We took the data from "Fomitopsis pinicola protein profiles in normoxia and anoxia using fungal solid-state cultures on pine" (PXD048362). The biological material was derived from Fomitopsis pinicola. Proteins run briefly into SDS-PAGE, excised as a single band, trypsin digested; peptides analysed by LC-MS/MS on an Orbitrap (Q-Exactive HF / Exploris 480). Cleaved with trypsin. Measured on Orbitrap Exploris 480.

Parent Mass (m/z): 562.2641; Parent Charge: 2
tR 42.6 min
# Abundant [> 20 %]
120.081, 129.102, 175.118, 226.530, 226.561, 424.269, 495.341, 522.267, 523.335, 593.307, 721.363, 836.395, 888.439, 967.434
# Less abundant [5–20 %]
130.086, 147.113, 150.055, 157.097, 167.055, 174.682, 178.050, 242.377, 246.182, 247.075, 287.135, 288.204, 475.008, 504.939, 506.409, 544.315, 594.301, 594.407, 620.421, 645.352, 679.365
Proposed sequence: GVMDQAAFER 0.99
Calculated monoisotopic mass: 1122.5128 Da; Backbone bonds with an ion: 6 of 9; Observed mass: 1122.514 Da
Peak labels: 120.081 immonium F | 129.102 a2 | 157.097 b2 | 175.118 y1 | 247.075 int MD | 287.135 y2-17 | 522.267 y4 | 593.307 y5 | 721.363 y6 | 836.395 y7 | 967.434 y8